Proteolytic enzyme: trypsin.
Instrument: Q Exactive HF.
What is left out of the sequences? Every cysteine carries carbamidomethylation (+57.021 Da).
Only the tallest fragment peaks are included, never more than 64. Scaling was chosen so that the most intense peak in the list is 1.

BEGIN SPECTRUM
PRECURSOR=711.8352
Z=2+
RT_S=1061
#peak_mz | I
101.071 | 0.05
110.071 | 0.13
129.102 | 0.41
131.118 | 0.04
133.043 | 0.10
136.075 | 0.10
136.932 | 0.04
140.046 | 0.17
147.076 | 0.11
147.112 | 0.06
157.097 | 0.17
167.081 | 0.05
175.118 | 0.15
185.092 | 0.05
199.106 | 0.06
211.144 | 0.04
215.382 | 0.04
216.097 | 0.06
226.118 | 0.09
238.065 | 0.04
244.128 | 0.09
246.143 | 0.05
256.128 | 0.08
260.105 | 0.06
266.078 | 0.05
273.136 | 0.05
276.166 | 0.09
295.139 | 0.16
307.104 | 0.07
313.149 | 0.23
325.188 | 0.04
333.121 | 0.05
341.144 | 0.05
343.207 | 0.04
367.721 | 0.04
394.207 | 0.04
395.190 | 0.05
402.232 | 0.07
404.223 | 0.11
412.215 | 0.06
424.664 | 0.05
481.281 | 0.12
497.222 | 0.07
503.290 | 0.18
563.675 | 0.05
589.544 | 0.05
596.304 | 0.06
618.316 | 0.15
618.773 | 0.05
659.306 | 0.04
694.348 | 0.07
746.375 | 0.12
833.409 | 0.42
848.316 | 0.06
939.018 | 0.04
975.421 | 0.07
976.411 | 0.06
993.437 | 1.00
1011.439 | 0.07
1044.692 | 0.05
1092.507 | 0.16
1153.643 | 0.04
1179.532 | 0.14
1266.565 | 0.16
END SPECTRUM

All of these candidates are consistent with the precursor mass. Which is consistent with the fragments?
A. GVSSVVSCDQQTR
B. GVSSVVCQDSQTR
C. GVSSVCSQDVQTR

C fits best. Matched b and y fragment ions: 10 for A, 10 for B and 14 for C.

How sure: confident, 99%
What each peak is: 101.07 (Q immonium), 129.10 (a(2)), 133.04 (C(cam) immonium), 157.10 (b(2)), 175.12 (y(1)), 216.10 (int. SQ), 226.12 (b(3)-H2O), 244.13 (b(3)), 260.11 (int. VC), 276.17 (y(2)), 313.15 (b(4)-H2O), 404.22 (y(3)), 412.22 (b(5)-H2O), 497.22 (y(8) 2+), 503.29 (y(4)), 618.32 (y(5)), 746.38 (y(6)), 833.41 (y(7)), 975.42 (y(8)-H2O), 976.41 (y(8)-NH3), 993.44 (y(8)), 1092.51 (y(9)), 1179.53 (y(10)), 1266.57 (y(11))